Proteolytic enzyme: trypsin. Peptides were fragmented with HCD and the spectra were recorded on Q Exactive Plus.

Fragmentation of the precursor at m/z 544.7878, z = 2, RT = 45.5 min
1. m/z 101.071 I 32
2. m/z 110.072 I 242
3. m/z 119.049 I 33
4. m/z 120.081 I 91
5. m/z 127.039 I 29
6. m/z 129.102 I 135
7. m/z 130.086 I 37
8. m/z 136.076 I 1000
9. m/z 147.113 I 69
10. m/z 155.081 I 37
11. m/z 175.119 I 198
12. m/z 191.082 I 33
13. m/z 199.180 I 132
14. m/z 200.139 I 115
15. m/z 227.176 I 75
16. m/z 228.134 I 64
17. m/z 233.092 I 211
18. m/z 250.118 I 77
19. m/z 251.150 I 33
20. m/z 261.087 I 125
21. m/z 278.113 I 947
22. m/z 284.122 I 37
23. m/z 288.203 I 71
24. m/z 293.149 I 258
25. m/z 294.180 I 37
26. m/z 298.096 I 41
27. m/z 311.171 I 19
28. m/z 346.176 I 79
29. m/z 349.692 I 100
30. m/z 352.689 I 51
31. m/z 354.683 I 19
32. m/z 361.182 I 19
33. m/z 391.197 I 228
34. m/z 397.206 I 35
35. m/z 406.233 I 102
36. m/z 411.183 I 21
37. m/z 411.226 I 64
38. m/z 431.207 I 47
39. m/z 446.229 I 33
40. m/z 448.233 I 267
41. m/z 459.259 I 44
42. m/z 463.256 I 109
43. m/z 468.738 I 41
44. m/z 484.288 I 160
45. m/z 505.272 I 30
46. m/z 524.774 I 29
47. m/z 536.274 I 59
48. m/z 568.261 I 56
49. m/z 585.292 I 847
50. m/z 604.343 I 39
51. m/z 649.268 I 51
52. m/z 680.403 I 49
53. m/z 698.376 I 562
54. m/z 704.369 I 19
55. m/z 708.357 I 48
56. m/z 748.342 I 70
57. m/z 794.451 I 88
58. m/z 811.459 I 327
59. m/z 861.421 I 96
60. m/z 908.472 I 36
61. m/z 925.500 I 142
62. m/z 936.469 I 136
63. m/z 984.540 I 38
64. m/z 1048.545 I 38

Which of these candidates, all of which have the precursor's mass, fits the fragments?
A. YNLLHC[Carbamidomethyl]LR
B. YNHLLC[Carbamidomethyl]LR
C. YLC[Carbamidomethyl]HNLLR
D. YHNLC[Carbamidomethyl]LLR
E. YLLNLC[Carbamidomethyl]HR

YNLLHC[Carbamidomethyl]LR (A).

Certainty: very high
Explained peaks: 175.119 = y1 | 288.203 = y2 | 448.233 = y3 | 585.292 = y4 | 293.149 = y4++ | 698.376 = y5 | 349.692 = y5++ | 811.459 = y6 | 406.233 = y6++ | 925.500 = y7 | 463.256 = y7++ | 278.113 = b2 | 391.197 = b3 | 431.207 = y3-NH3 | 568.261 = y4-NH3 | 908.472 = y7-NH3 | 261.087 = b2-NH3 | 250.118 = a2 | 536.274 = prec-NH3++ | 199.180 = LL-CO internal | 200.139 = NL-CO internal | 227.176 = LL internal | 228.134 = NL internal | 251.150 = LH internal | 298.096 = HC[Carbamidomethyl] internal | 411.183 = LHC[Carbamidomethyl] internal | 110.072 = Imm-H | 136.076 = Imm-Y